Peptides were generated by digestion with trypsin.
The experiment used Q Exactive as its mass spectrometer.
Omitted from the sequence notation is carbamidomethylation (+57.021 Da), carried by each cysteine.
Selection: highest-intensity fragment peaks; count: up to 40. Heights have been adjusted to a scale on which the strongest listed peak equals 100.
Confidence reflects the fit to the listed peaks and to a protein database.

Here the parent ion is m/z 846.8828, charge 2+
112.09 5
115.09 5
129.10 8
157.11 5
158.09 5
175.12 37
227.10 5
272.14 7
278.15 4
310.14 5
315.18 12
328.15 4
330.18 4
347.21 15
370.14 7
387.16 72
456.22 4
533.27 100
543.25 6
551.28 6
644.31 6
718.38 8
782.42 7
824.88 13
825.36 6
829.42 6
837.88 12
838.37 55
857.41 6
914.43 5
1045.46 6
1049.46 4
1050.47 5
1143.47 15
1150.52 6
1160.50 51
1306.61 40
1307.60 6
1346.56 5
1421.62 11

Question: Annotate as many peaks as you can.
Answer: 533.27 = y(5) | 387.16 = b(3) | 838.37 = p-NH3++ | 1160.50 = b(12) | 1306.61 = y(14) | 175.12 = y(1) | 347.21 = y(3) | 1143.47 = b(12)-NH3 | 837.88 = p-H2O++ | 1421.62 = y(15) | 370.14 = b(3)-NH3 | 272.14 = b(2) | 1150.52 = y(12) | 857.41 = b(9) | 543.25 = b(5) | 644.31 = b(6) | 158.09 = y(1)-NH3 | 1346.56 = b(14) | 914.43 = b(10) | 157.11 = y(1)-H2O | 112.09 = Imm-R-NH3 | 330.18 = y(3)-NH3 | 1049.46 = y(11)

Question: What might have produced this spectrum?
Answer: RDDGVTGGVGMDGETAR 99%

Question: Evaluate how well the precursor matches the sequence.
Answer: The calculated m/z comes out at 846.8839, for an error of -1.3 ppm.

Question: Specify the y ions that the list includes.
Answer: y1, y3, y5, y11, y12, y14 and y15.

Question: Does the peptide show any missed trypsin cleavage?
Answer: The sequence shows 1: after R1.

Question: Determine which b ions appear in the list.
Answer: b2, b3, b5, b6, b9, b10, b12 and b14.